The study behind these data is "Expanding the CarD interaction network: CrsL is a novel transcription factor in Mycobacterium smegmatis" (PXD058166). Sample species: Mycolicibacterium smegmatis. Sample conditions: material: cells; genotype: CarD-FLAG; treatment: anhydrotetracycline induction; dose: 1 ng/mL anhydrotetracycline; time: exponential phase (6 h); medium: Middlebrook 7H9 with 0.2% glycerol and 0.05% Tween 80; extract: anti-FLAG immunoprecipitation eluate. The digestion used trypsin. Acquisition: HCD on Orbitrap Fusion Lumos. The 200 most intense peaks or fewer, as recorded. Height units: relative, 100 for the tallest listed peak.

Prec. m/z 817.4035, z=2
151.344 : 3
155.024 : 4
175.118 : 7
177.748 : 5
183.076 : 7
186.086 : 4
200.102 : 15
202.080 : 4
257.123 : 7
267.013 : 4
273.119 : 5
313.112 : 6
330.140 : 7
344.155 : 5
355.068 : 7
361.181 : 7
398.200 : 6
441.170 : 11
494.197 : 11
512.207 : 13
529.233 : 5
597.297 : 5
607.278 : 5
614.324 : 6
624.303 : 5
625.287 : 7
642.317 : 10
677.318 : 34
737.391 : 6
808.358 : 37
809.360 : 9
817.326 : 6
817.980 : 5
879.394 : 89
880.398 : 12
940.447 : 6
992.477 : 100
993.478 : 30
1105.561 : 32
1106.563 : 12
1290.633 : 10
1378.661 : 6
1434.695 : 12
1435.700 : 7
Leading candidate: AQGSGQIIAMSSAAGER (confidence 0.99)
PTMs: none
Chemical formula: C65H112N22O25S
Monoisotopic mass: 1632.7890 Da
Intensity explained: 86%
Backbone bonds with an ion: 10 of 16
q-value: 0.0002
Protein match: Decaprenylphosphoryl-2-keto-beta-D-erythro-pentose reductase (dprE2, A0R610)
Residues: 136-152
Stretches of unproven order: A1-Q2, G5-Q6, S11-A14, G15-E16
Peak labels:
mz,ion
175.118,y1
183.076,b2-NH3
186.086,internal QG
200.102,b2
202.080,internal GSG
257.123,b3
273.119,internal QGS
330.140,internal QGSG
344.155,b4
361.181,y3
512.207,b6-NH3
529.233,b6
614.324,a7
624.303,b7-H2O
625.287,b7-NH3
642.317,b7
677.318,y7
737.391,b8-H2O
808.358,y8
809.360,y8 isotope
879.394,y9
880.398,y9 isotope
940.447,b10-NH3
992.477,y10
993.478,y10 isotope
1105.561,y11
1106.563,y11 isotope
1290.633,y13
1434.695,y15
1435.700,y15 isotope